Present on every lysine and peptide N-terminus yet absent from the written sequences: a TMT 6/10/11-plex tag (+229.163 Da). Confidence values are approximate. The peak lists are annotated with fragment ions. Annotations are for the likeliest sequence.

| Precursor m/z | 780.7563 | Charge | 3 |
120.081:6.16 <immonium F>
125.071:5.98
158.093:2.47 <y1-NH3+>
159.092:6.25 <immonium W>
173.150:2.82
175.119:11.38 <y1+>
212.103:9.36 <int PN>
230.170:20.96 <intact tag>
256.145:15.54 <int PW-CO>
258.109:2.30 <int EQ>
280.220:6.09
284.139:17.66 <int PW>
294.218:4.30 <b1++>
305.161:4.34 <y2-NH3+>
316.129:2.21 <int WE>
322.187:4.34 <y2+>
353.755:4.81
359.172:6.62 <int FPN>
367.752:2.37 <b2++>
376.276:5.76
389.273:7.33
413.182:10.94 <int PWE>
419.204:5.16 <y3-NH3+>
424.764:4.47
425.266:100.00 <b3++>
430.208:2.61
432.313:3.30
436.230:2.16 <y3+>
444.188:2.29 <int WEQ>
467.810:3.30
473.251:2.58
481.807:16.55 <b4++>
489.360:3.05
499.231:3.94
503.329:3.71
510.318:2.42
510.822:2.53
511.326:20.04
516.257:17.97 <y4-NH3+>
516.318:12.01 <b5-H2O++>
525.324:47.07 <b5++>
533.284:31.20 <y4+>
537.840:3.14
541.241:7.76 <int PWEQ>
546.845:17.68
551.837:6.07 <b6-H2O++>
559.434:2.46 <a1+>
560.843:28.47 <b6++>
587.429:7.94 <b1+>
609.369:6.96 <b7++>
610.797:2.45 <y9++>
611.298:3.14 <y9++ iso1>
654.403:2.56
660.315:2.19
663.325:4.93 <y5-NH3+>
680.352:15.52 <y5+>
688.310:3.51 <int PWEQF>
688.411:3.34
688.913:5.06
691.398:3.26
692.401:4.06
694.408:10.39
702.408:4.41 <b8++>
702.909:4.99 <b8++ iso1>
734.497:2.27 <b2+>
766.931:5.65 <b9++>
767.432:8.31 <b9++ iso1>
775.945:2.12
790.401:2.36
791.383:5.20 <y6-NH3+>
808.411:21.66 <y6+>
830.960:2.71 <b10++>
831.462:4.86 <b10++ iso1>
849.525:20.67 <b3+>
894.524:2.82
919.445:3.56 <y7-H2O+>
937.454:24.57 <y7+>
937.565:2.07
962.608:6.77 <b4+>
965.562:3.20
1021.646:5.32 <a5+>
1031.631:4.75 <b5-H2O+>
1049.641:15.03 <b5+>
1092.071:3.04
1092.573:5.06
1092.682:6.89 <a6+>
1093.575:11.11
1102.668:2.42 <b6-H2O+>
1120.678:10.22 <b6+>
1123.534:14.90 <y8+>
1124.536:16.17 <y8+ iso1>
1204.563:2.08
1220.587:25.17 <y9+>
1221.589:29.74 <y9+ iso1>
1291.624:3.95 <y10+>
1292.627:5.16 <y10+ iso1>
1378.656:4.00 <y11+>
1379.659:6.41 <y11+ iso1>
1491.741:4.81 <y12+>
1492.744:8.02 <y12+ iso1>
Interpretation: KFDLSAPWEQFPNFR
How sure: 0.99
Other candidates: -
Modifications: only the fixed ones | Formula: C106[13C]8H164N24[15N]2O27 | Calculated monoisotopic mass: 2339.2468 Da | Precursor mass error: +0.1 ppm | Share of listed intensity explained: 81% | Cleavages seen: 14 of 14 | Species: Drosophila melanogaster | Residues whose order the peaks leave open: none

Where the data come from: Organism of origin: Drosophila melanogaster. Thoraces (50 per sample) homogenised in 8 M urea, LysC/trypsin digestion, TMT 10-plex labelling, pooled, basic pH reverse-phase fractionation, acidic pH C18 nanoLC-MS/MS on Orbitrap Fusion, data-dependent HCD. Conditions of this sample: run type: fraction series; strain: w1118; material: thorax (skeletal muscle), male; mixed conditions: age 1 week and 8 weeks; fraction: 11. The peptides result from digestion with trypsin. Note that the data were acquired on Orbitrap Fusion with HCD fragmentation.